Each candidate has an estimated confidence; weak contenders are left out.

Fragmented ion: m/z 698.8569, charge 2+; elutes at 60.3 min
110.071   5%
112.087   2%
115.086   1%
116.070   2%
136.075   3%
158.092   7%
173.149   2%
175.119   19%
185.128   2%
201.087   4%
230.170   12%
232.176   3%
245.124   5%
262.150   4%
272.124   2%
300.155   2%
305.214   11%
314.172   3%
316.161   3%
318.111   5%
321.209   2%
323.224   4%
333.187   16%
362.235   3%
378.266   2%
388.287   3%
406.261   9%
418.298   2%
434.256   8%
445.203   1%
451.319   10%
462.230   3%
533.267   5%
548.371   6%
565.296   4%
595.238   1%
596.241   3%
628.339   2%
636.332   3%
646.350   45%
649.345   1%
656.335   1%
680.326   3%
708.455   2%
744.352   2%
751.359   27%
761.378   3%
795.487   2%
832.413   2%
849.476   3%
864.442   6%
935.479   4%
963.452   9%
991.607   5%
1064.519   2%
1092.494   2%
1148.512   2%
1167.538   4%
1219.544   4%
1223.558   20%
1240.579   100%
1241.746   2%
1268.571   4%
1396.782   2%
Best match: [+304.2071]-EMADIAEASR (0.99)
Chemical formula: C51[13C]7H98N14[15N]2O21S | Monoisotopic mass: 1395.6989 Da | Error: +0.3 ppm | Explained intensity: 50% | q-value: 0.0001 | From protein: Cingulin-like protein 1 (Cgnl1, Q6AW69) | Measured neutral mass: 1395.699 Da | Residues whose order the peaks leave open: none
Fragment assignments: [(112.087, "immonium R-NH3"), (158.092, "y1-NH3+"), (175.119, "y1+"), (185.128, "int IA"), (201.087, "int AE"), (245.124, "y2-NH3+"), (262.150, "y2+"), (272.124, "int AEA"), (300.155, "int ADI"), (305.214, "intact tag"), (314.172, "int IAE"), (316.161, "y3-NH3+"), (318.111, "int MAD"), (333.187, "y3+"), (406.261, "a1+"), (434.256, "b1+"), (445.203, "y4-NH3+"), (462.230, "y4+"), (533.267, "y5+"), (565.296, "b2+"), (628.339, "y6-H2O+"), (636.332, "b3+"), (646.350, "y6+"), (744.352, "y7-NH3+"), (751.359, "b4+"), (761.378, "y7+"), (832.413, "y8+"), (864.442, "b5+"), (935.479, "b6+"), (963.452, "y9+"), (1064.519, "b7+")]

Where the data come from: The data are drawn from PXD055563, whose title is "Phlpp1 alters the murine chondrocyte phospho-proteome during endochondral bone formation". Taxon: Mus musculus. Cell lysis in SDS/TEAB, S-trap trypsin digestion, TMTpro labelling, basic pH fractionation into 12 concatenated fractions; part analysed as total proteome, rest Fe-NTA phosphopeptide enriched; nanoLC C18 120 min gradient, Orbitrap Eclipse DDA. Experimental condition: material: chondrocytes; extract: total protein (unenriched); fraction: 12. The peptides come from proteins digested with trypsin.